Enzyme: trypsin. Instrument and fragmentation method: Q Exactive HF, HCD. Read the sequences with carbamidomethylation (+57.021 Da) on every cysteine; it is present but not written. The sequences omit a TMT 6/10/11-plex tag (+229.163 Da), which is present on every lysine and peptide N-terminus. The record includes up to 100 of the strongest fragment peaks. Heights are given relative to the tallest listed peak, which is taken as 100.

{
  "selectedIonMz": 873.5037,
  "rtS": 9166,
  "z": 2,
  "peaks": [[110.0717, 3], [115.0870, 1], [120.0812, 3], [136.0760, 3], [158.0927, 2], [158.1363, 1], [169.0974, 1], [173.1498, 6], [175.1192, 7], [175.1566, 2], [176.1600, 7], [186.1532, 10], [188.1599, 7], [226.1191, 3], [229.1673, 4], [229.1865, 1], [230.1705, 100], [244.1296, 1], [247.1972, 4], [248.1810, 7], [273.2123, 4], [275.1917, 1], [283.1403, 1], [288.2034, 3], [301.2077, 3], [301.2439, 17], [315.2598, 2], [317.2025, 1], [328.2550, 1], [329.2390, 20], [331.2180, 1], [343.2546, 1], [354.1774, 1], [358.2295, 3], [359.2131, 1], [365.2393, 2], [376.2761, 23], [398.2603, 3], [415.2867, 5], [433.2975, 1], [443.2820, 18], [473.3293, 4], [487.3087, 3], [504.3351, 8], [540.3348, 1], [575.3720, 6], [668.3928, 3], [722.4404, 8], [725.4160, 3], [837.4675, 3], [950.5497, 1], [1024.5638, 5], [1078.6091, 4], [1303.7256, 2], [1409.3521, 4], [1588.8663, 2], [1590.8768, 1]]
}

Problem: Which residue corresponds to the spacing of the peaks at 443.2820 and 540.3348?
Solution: Gap: 97.0528 | Match: proline (P) | Residue mass: 97.0528

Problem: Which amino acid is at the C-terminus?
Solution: K (lysine).

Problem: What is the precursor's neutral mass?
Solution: M = (m/z − 1.00728) × 2 = 1744.993 Da.

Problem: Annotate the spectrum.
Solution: 376.2761 = y1 +K, 504.3351 = y2 +Q, 575.3720 = y3 +A, 722.4404 = y4 +F, 837.4675 = y5 +D, 950.5497 = y6 +L, 1078.6091 = y8 +GA, 1303.7256 = y10 +PQ, 329.2390 = b1 +V, 443.2820 = b2 +N, 540.3348 = b3 +P, 668.3928 = b4 +Q, 725.4160 = b5 +G, 1024.5638 = b8 +ALD, 487.3087 = y2-17, 301.2439 = a1, 415.2867 = a2, 283.1403 = PQG internal, 354.1774 = PQGA internal, 120.0812 = immonium F, 230.1705 = tag ion

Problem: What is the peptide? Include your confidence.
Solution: VNPQGALDFAQK, probability 99%

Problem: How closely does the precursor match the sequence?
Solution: The mass error is +2.9 ppm, as the calculated m/z is 873.5012.

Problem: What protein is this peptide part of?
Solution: Clathrin heavy chain linker core motif domain-containing protein (EHUX00137_LOCUS25316, A0A7S3SR03), residues 557 to 568; number of other genes with the same peptide: 2.

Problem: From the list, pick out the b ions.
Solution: b1, b2, b3, b4, b5 and b8.

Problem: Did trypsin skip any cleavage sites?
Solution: None.